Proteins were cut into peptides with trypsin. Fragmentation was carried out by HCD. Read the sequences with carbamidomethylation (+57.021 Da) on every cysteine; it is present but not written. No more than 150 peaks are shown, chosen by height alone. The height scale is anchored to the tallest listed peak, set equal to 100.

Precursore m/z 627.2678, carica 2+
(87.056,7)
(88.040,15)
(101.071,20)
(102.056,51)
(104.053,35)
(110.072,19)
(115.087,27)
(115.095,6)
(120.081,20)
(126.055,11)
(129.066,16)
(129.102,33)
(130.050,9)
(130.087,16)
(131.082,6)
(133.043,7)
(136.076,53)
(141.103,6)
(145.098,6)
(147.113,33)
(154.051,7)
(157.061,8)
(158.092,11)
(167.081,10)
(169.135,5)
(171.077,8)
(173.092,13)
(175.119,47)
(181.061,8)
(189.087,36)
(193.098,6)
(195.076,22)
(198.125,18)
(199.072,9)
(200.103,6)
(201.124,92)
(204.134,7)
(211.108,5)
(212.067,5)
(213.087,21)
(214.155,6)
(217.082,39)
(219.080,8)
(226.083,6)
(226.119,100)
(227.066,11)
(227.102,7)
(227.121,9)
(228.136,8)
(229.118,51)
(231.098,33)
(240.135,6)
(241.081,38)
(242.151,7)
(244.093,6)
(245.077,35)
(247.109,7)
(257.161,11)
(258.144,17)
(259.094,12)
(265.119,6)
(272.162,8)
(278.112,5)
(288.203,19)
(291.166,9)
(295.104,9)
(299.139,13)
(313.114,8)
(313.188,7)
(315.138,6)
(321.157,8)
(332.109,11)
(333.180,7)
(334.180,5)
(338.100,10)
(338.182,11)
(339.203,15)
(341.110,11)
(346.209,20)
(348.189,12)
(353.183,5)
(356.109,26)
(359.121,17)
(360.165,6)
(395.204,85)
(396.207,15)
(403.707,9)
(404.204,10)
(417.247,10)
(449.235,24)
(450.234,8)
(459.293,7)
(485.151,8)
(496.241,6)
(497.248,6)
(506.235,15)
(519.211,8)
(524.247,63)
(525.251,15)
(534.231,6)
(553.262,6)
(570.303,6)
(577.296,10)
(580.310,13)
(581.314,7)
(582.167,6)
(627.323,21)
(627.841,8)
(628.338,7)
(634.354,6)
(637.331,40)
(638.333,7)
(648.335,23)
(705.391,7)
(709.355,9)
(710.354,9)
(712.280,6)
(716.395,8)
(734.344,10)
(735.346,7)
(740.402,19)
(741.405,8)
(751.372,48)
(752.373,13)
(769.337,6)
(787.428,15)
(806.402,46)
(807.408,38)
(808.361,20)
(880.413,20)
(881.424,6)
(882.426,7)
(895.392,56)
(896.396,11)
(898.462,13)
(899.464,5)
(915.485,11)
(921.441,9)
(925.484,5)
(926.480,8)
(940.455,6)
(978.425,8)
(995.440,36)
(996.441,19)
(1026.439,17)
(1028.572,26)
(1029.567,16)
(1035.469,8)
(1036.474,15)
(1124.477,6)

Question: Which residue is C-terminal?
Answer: That is arginine (R).

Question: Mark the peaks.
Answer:
m/z 175.119: y(1)
m/z 338.182: y(2)
m/z 395.204: y(3)
m/z 524.247: y(4)
m/z 637.331: y(5)
m/z 751.372: y(6)
m/z 880.413: y(7)
m/z 995.440: y(8)
m/z 1124.477: y(9)
m/z 259.094: b(2)
m/z 158.092: y(1)-NH3
m/z 321.157: y(2)-NH3
m/z 506.235: y(4)-H2O
m/z 734.344: y(6)-NH3
m/z 978.425: y(8)-NH3
m/z 241.081: b(2)-H2O
m/z 356.109: b(3)-H2O
m/z 485.151: b(4)-H2O
m/z 712.280: b(6)-H2O
m/z 102.056: a(1)
m/z 231.098: a(2)
m/z 341.110: int. DEN-H2O
m/z 359.121: int. DEN
m/z 87.056: Imm-N
m/z 88.040: Imm-D
m/z 136.076: Imm-Y
m/z 396.207: y(3) 13C
m/z 525.251: y(4) 13C
m/z 638.333: y(5) 13C
m/z 735.346: y(6)-NH3 13C
m/z 752.373: y(6) 13C
m/z 996.441: y(8) 13C

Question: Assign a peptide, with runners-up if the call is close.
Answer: EEDENLEGYR
How sure: 99%
Probably co-isolated: SEDNPEYEIR (2+, m/z 626.28): b(2) 217.082, y(2) 288.203, b(3) 332.109, y(3) 417.247, y(4) 580.310, y(5) 709.355, y(6) 806.402, y(8) 1035.469